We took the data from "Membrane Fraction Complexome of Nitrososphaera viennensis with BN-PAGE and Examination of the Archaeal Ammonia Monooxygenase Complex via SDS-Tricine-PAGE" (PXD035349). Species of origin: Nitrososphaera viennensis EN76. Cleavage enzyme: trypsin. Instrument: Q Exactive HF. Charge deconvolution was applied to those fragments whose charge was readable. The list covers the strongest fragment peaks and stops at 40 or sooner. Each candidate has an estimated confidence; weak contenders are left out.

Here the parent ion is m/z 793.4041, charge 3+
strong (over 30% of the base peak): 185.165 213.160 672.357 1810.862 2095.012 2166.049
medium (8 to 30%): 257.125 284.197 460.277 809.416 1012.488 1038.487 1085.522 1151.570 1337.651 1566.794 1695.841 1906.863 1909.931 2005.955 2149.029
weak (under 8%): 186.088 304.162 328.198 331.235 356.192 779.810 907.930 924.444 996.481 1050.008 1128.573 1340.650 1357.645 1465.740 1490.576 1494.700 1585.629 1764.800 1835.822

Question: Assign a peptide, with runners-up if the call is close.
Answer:
- VIAANVDETKWINDHPDEALK [very strong]

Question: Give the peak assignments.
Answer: 185.17 a2 | 186.09 AN internal | 213.16 b2 | 257.13 AAN internal | 284.20 b3 | 331.24 y3 | 356.19 AANV internal | 460.28 y4 | 672.36 y6 | 809.42 y7 | 924.44 y8 | 1012.49 y17²⁺ | 1038.49 y9 | 1151.57 y10 | 1337.65 y11 | 1465.74 y12 | 1566.79 y13 | 1695.84 y14 | 1810.86 y15 | 1909.93 y16 | 2005.96 y17-H2O | 2095.01 y18 | 2149.03 y19-NH3 | 2166.05 y19

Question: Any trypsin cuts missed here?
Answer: Total missed: 1 (after K10).

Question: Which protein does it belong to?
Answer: ABC uptake transporter, substrate-binding protein (NVIE_024150, A0A060HND3), residues 266 to 286.